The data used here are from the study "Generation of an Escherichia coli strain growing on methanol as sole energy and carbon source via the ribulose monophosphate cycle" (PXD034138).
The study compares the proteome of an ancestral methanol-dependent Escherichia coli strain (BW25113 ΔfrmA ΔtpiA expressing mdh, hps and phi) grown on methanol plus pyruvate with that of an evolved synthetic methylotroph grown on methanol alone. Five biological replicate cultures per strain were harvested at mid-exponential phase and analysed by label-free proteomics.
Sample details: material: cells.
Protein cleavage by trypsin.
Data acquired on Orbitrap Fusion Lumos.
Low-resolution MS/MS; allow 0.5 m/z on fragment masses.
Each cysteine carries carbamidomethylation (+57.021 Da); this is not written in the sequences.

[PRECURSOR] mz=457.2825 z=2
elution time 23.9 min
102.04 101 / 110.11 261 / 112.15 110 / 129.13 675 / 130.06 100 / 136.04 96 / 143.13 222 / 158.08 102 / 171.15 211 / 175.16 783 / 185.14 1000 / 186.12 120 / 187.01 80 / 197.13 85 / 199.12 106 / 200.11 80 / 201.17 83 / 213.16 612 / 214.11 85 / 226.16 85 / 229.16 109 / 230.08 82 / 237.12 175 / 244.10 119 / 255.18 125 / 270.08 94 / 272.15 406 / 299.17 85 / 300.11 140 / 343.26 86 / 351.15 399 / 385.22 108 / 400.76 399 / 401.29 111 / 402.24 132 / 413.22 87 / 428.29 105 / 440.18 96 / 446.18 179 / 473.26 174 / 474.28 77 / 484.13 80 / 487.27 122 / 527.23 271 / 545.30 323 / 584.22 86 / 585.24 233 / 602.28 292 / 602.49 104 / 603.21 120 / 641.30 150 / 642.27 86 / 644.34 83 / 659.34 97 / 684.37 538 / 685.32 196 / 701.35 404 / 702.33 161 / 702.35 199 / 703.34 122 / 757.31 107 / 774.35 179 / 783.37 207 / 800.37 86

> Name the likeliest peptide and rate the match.
IVVEAARR [almost certain]

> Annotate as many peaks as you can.
185.14 a2, 175.16 y1, 213.16 b2, 684.37 y6-NH3, 701.35 y6, 400.76 y7 2+, 351.15 y6 2+, 602.28 y5, 585.24 y5-NH3, 783.37 y7-NH3, 685.32 y6-NH3 iso1, 237.12 y4 2+, 473.26 y4, 702.33 y6 iso1, 402.24 y3, 385.22 y3-NH3, 158.08 y1-NH3, 800.37 y7, 484.13 a5

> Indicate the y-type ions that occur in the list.
y1, y3, y4, y5, y6 and y7.

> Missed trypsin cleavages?
Count: 1. Location: after R7.

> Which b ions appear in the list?
b2.

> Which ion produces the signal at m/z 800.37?
The ion at m/z 800.37 is y7, corresponding to the last 7 residues (VVEAARR), charge 1+.